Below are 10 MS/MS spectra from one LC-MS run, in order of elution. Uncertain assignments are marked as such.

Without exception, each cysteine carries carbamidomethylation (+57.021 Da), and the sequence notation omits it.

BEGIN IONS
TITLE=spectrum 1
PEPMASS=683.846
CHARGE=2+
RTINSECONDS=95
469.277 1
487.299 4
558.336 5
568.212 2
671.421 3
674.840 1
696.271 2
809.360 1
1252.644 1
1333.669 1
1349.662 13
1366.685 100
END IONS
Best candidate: NGGSDHQIAPSKR [90%]
Modified residues: none; Elemental formula: C55H91N21O20; Calculated monoisotopic mass: 1365.6749 Da; Intensity explained: 89%; Cleavages seen: 5 of 12
Interpreted peaks: y4 (487.299), y5 (558.336), y6 (671.421), y12 (1252.644), b6 (568.212), b7 (696.271), b8 (809.360), precursor-H2O(2+) (674.840), precursor (1366.685)

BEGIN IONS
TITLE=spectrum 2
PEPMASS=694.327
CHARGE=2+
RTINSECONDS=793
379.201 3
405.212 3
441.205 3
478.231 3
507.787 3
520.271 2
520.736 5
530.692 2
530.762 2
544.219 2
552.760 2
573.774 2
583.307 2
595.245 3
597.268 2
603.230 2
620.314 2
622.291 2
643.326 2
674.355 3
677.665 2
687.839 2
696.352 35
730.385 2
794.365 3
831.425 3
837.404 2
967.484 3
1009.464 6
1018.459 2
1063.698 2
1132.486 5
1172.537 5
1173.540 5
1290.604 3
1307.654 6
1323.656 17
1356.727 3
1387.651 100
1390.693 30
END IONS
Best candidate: SKYNTEM(ox)IETR [90%]
Modified residues: oxidation on M7; Elemental formula: C57H94N16O22S; Calculated monoisotopic mass: 1386.6449 Da; Intensity explained: 10%; Cleavages seen: 4 of 10
Interpreted peaks: y3 (405.212), y6 (794.365), y8 (1009.464), y9 (1172.537), b3 (379.201), y7-CH4SO (831.425), y9 isotope (1173.540)

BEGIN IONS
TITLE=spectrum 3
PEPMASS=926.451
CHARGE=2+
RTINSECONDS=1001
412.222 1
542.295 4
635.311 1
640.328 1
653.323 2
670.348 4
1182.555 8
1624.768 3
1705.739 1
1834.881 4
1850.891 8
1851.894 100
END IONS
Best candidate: NLSNLQPAEGSTHNQNK [90%]
Modified residues: none; Elemental formula: C75H122N26O29; Calculated monoisotopic mass: 1850.8871 Da; Intensity explained: 89%; Cleavages seen: 4 of 16
Interpreted peaks: y5 (640.328), y11 (1182.555), y15 (1624.768), b5 (542.295), b6 (670.348), b6-NH3 (653.323), precursor (1851.894)

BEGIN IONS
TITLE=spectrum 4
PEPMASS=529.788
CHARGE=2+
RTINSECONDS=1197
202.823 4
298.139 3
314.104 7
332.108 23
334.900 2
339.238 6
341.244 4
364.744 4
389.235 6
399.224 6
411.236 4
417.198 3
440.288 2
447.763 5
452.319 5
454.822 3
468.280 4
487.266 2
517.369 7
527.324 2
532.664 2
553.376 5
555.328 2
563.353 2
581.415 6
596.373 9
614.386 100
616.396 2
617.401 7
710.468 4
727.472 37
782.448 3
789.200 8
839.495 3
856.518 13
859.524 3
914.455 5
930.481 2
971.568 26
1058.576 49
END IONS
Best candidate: SDELPKIEK [99%]
Modified residues: none; Elemental formula: C46H79N11O17; Calculated monoisotopic mass: 1057.5655 Da; Intensity explained: 67%; Cleavages seen: 4 of 8
Interpreted peaks: y3 (389.235), y5 (614.386), y6 (727.472), y7 (856.518), b3 (332.108), y5-H2O (596.373), y7-NH3 (839.495), b3-H2O (314.104), precursor (1058.576), LPK internal (339.238), LPKI internal (452.319), ELPK internal (468.280)

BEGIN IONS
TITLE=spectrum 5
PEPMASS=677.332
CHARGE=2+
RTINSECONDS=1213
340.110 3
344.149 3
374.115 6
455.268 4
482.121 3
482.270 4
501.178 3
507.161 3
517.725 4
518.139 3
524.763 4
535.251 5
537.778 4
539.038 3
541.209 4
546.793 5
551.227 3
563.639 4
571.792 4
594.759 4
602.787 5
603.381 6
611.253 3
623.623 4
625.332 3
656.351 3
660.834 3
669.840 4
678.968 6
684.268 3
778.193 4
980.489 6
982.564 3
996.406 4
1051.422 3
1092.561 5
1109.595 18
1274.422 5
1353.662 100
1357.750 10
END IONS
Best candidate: DEEYTNVKLDK [60%]
Interpreted peaks: y9 (1109.595), b3 (374.115), y8-NH3(2+) (482.270), y9-NH3 (1092.561), y9-NH3(2+) (546.793), precursor (1353.662)

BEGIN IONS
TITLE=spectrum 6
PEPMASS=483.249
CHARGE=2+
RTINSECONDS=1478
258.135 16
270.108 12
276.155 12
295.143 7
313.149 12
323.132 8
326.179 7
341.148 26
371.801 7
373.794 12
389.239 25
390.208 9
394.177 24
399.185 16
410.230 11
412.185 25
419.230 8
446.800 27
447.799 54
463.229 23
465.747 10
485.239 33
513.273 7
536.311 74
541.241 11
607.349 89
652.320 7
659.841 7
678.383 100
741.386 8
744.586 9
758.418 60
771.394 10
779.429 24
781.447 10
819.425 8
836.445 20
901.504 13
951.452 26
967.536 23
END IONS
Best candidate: EGTAAFLEK [99%]
Modified residues: none; Elemental formula: C43H68N10O15; Calculated monoisotopic mass: 964.4866 Da; Intensity explained: 47%; Cleavages seen: 7 of 8
Interpreted peaks: y2 (276.155), y3 (389.239), y4 (536.311), y5 (607.349), y6 (678.383), y7 (779.429), y8 (836.445), y8-NH3 (819.425), b3-H2O (270.108), b4-H2O (341.148), b5-H2O (412.185)

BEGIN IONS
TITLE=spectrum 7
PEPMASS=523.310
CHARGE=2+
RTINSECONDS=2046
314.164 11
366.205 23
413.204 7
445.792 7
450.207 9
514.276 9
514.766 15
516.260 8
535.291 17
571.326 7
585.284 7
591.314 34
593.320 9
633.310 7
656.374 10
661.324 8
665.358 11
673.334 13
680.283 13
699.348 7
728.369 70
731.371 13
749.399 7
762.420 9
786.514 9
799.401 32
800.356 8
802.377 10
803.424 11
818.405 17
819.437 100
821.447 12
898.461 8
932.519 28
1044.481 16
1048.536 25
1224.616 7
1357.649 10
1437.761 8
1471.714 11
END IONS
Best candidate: ILGNIAVMSK [90%]
Modified residues: none; Elemental formula: C46H84N12O13S; Calculated monoisotopic mass: 1044.6002 Da; Intensity explained: 24%; Cleavages seen: 4 of 9
Interpreted peaks: y5 (535.291), y7 (762.420), y8 (819.437), y9 (932.519)

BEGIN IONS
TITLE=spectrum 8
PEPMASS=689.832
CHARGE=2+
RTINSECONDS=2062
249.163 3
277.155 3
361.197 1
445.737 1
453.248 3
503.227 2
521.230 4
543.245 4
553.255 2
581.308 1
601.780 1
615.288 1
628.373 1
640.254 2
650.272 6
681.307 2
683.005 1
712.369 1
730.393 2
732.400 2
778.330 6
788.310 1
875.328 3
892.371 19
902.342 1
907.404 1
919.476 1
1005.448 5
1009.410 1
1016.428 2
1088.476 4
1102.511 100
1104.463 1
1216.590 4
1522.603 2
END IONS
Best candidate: YLPINQECWR [70%]; YIPINQECWR [30%]
Interpreted peaks, taking the likeliest candidate: y2 (361.197), y3 (521.230), y4 (650.272), y5 (778.330), y6 (892.371), y7 (1005.448), y7(2+) (503.227), y8 (1102.511), b2 (277.155), y8-NH3(2+) (543.245), b6-NH3 (712.369), a2 (249.163), PINQ internal (453.248)

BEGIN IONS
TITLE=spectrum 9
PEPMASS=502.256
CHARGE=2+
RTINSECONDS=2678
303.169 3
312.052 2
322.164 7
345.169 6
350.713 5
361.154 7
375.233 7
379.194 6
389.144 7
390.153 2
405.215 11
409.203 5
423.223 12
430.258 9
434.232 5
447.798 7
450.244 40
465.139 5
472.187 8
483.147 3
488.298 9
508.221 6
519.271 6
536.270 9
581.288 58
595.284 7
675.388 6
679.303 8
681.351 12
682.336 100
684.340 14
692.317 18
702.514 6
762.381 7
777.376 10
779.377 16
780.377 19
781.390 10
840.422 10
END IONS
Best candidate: (pyro)-QLPTMFQR [99%]
Modified residues: cyclisation to pyroglutamate on the N-terminus; Elemental formula: C45H70N12O12S; Calculated monoisotopic mass: 1002.4957 Da; Intensity explained: 50%; Cleavages seen: 4 of 7
Interpreted peaks: y3 (450.244), y4 (581.288), y5 (682.336), y6 (779.377), b4 (423.223), b4-H2O (405.215), TMFQ internal (508.221)

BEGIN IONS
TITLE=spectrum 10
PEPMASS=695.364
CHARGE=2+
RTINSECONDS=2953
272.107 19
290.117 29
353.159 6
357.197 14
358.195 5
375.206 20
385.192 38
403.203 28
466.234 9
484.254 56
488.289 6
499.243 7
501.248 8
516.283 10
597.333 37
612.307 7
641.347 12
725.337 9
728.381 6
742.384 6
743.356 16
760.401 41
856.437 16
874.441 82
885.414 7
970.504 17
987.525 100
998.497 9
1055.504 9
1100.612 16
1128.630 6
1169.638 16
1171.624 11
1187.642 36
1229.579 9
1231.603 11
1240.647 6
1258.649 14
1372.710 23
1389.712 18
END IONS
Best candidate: MASIINYIHSQL [99%]
Modified residues: none; Elemental formula: C62H100N16O18S; Calculated monoisotopic mass: 1388.7122 Da; Intensity explained: 78%; Cleavages seen: 7 of 11
Interpreted peaks: y4 (484.254), y5 (597.333), y6 (760.401), y7 (874.441), y8 (987.525), y9 (1100.612), y10 (1187.642), b3 (290.117), b4 (403.203), b5 (516.283), y4-H2O (466.234), y6-H2O (742.384), y7-H2O (856.437), y8-NH3 (970.504), y10-H2O (1169.638), b3-H2O (272.107), b4-H2O (385.192), b6-H2O (612.307), a4 (375.206), a5 (488.289), precursor (1389.712), HSQ internal (353.159), YIHS internal (501.248)

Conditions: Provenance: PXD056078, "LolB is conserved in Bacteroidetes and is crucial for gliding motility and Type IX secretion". In terms of species, the sample is from Flavobacterium johnsoniae. The enzyme used for digestion was trypsin. The mass spectrometer was timsTOF Pro.